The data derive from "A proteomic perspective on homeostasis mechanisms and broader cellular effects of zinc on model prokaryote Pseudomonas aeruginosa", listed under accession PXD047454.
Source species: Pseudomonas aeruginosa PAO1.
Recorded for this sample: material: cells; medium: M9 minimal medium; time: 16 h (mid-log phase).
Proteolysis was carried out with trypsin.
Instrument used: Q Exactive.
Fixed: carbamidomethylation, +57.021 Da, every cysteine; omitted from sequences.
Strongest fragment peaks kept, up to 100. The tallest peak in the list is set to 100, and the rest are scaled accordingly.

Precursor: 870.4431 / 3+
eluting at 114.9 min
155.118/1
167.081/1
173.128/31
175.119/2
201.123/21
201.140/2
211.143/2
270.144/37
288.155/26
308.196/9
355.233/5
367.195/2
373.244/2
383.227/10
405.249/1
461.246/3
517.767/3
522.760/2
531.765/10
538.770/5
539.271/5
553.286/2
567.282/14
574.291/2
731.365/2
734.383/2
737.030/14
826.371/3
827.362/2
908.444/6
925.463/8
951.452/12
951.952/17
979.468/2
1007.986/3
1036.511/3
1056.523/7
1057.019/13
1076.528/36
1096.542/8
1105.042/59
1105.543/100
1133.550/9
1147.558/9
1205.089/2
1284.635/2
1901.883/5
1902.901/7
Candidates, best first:
- SISLPPLPSATSSSHAPASSSSVGASAR (0.99)
Theoretical neutral mass: 2608.3093 Da
Intensity explained: 84%
Bonds covered: 14 of 27
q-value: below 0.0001
Protein match: Protein-glutamate methylesterase/protein-glutamine glutaminase 1 (cheB1, O87125)
Location: 136-163
Species: Pseudomonas aeruginosa
Measured neutral mass: 2608.307 Da
Residues whose order the peaks leave open: S1-I2, P8-S14, S21-V23, G24-A27
Ion assignments: 173.128 (a2), 175.119 (y1), 201.123 (b2), 211.143 (internal-LP), 270.144 (b3-H2O), 288.155 (b3), 308.196 (internal-LPP), 383.227 (b4-H2O), 405.249 (internal-PPLP), 461.246 (y5), 538.770 (y12 2+), 539.271 (y12 2+ 13C), 574.291 (y13 2+), 734.383 (y8), 908.444 (y10), 951.452 (y21 2+), 951.952 (y21 2+ 13C), 979.468 (y11), 1007.986 (y22 2+), 1056.523 (y23 2+), 1057.019 (y23 2+ 13C), 1076.528 (y12), 1096.542 (y24-NH3 2+), 1105.042 (y24 2+), 1105.543 (y24 2+ 13C), 1147.558 (y13), 1205.089 (y26 2+), 1284.635 (y14), 1901.883 (y21), 1902.901 (y21 13C)